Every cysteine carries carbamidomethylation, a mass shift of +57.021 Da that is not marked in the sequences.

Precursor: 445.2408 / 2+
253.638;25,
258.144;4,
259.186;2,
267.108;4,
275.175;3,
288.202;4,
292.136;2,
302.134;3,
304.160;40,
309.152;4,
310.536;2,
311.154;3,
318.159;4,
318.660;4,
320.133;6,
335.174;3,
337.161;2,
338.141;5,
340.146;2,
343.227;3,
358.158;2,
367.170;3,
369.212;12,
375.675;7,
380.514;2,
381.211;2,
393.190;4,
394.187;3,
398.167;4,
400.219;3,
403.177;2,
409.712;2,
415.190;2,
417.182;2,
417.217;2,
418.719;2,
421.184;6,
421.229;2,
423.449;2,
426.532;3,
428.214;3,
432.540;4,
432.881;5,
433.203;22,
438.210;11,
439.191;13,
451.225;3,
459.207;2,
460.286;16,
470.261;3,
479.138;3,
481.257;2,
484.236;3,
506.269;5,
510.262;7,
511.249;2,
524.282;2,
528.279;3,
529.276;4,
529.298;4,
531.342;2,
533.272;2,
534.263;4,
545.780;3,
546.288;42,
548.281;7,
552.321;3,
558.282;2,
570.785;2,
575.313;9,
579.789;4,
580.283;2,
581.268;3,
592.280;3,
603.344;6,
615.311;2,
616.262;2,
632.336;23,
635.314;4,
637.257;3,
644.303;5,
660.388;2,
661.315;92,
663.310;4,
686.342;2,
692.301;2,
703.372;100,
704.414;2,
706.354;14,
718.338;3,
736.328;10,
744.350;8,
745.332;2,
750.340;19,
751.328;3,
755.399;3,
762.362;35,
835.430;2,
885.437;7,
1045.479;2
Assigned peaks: {"y4": 460.29, "y5": 575.31, "y6": 632.34, "y7": 703.37, "b3": 258.14, "y5-NH3": 558.28, "y6-NH3": 615.31, "y7-NH3": 686.34}
Peptide candidates:
  SVAGDALTR (near certain)
Molecular formula: C36H64N12O14
Theoretical neutral mass: 888.4665 Da
Matched intensity: 21%
Backbone bonds with an ion: 4 of 8
Precursor neutral mass: 888.467 Da
Specificity: one end was not made by the enzyme
Residues whose order the peaks leave open: S1-V2, A6-R9

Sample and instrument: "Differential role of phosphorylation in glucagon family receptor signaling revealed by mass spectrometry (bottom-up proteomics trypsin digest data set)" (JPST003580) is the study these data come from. The sample under study is from Homo sapiens. Experimental condition: strain: FreeStyle 293-F; material: cells; treatment: vehicle (DMSO); time: 10 min. Proteins were digested with trypsin.